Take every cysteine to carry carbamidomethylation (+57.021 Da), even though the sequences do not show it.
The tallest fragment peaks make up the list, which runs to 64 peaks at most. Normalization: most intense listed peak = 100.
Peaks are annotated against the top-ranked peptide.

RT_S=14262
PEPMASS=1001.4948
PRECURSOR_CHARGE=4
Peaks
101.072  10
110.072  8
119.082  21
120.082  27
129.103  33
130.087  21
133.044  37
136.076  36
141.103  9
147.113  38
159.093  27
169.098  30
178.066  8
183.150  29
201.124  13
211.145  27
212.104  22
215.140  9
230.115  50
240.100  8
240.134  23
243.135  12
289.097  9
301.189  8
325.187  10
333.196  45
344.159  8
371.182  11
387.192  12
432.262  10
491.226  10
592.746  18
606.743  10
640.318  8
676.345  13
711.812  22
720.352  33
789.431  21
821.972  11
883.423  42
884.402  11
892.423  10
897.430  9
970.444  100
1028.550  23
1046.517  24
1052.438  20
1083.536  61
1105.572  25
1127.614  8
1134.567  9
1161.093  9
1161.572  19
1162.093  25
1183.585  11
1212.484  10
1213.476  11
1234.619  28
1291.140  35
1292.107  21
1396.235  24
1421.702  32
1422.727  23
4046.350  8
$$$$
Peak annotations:
  147.11 y1+ +K
  333.20 y2+ +W
  432.26 y3+ +V
  720.35 y5+ +CQ
  883.42 y6+ +Y
  970.44 y7+ +S
  1083.54 y8+ +L
  1421.70 y12+
  1105.57 y19++
  1234.62 y21++ +EQ(+0.98)
  1291.14 y22++ +L
  1396.24 y24++ +PL
  230.12 b2+ +TQ
  344.16 b3+ +N
  491.23 b4+ +F
  892.42 b8+
  1052.44 b9+ +C
  1212.48 b10+ +C
  606.74 b10++
  711.81 b12++ +PL
  129.10 y1-H2O+
  130.09 y1-NH3+
  1161.09 y20-H2O++
  1161.57 y20-NH3++
  212.10 b2-H2O+
  141.10 internal PA-CO
  169.10 internal PA
  183.15 internal PL-CO
  201.12 internal LS
  211.15 internal PL
  215.14 internal LE-CO
  240.13 internal PAA
  243.14 internal LE
  289.10 internal CQ
  325.19 internal PNI
  676.35 internal PNIVHD
  101.07 Imm-Q
  110.07 Imm-H
  120.08 Imm-F
  133.04 Imm-C(cam)
  136.08 Imm-Y
  159.09 Imm-W
Best hit: TQNFKDSACCPLLEQ(+0.98)PNIVHDLPAAVLSYCQVWK
How sure: fair
Next best: TQNFKDSACCPLLEQPNIVHDLPAAVLSYCQVWK picked at isotope +1 - speculative
The extra dalton could be deamidation or an isotope peak.
Protein match: Proteasome assembly chaperone 1 (PSMG1, O95456); Residues: 194-227; Species: Homo sapiens

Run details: Sample from Homo sapiens. Conditions of this sample: material: cell line; strain: OVCA433. Proteins were cut into peptides with trypsin. Spectra were acquired by HCD fragmentation.